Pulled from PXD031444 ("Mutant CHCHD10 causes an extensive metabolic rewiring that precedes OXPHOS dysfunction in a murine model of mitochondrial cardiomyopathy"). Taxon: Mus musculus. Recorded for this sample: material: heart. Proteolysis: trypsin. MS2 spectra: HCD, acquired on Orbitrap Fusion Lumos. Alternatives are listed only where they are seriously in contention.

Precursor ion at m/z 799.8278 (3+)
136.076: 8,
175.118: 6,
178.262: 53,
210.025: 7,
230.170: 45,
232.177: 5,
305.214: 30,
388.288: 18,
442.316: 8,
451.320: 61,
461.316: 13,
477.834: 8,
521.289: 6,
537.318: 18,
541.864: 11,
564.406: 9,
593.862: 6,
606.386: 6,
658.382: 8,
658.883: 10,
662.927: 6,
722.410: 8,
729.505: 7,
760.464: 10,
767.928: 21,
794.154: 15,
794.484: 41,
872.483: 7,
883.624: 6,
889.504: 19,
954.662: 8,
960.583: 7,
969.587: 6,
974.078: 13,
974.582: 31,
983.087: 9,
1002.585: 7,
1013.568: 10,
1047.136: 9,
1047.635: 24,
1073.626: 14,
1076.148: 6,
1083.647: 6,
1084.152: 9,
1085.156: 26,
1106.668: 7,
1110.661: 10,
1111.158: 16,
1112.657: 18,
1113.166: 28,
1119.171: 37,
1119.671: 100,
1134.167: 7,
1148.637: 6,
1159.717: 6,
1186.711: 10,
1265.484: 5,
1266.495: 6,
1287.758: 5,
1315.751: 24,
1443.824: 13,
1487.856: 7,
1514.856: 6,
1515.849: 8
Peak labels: y1 +K(tmtpro) = 451.320, y2 +K(tmtpro) = 883.624, y2++ = 442.316, y3 +A = 954.662, y3++ = 477.834, y4++ +Q = 541.864, y5++ +E = 606.386, y6++ +L = 662.927, b1 +(tmtpro)-R = 461.316, b4 +VAE = 760.464, b5 +E = 889.504, b6 +L = 1002.585, b7 +A = 1073.626, b7++ = 537.318, b8 +L = 1186.711, b8++ = 593.862, b9 +E = 1315.751, b9++ = 658.382, b10 +Q = 1443.824, b10++ = 722.410, b11 +A = 1514.856, b12++ +K(tmtpro) = 974.078, b5-NH3 = 872.483, a9 = 1287.758, precursor-NH3+++ = 794.154, tag ion = 305.214, b9++ 13C = 658.883, precursor-NH3+++ 13C = 794.484, b11 13C = 1515.849
Best match: (tmtpro)-RVAEELALEQAK(tmtpro)K(tmtpro) - almost certain, 99%
Modified residues: a TMTpro tag on the N-terminus, a TMTpro tag on K12 and a TMTpro tag on K13
Elemental formula: C88[13C]21H188N22[15N]6O30
Theoretical neutral mass: 2396.4573 Da
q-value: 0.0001
Protein: MICOS complex subunit Mic19 (Chchd3, Q9CRB9)
Neutral mass: 2396.462 Da